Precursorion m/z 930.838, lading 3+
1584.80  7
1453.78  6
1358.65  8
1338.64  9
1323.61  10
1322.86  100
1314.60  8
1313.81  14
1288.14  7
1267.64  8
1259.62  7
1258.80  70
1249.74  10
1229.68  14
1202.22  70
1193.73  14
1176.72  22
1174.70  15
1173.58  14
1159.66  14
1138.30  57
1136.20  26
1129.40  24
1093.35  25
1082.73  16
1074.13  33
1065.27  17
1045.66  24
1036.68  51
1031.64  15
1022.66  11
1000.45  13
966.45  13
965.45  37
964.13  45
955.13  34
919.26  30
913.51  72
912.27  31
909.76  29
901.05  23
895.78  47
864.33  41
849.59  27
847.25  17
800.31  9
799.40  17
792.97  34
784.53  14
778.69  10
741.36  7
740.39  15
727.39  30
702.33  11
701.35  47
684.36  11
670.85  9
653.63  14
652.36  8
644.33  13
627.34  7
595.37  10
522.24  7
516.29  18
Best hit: ISSH[+57.0215]IPLIIQFFMLQTYGQQLQK
Reliability: weak
Runners-up: [+57.0215]-ISSHIPLIIQFFMLQTYGQQLQK - very weak
Fragment annotation, assuming the first: y4 (516.29); y5 (644.33); y6 (701.35); y7 (864.33); y8 (965.45); y9 (1093.35); b5 (595.37); b9 (1031.64); b10 (1159.66); b11++ (653.63); b12 (1453.78); b12++ (727.39); b13 (1584.80); b13++ (792.97); b14++ (849.59); b15++ (913.51); b16++ (964.13); b17++ (1045.66); b18++ (1074.13); b19++ (1138.30); b20++ (1202.22); b21++ (1258.80); b22++ (1322.86); y5-NH3 (627.34); y6-NH3 (684.36); b16-H2O++ (955.13); b17-H2O++ (1036.68); b18-H2O++ (1065.27); b21-H2O++ (1249.74); b22-H2O++ (1313.81); y6 isotope (702.33); y8 isotope (966.45)

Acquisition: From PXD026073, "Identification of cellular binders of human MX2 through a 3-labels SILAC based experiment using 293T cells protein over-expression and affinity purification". Biological source: Homo sapiens. Conditions of this sample: strain: 293T; material: cell lysate; extract: streptavidin affinity purification. The peptides result from digestion with trypsin. Run on LTQ Orbitrap Velos. Expect fragment mass errors of up to 0.5 m/z.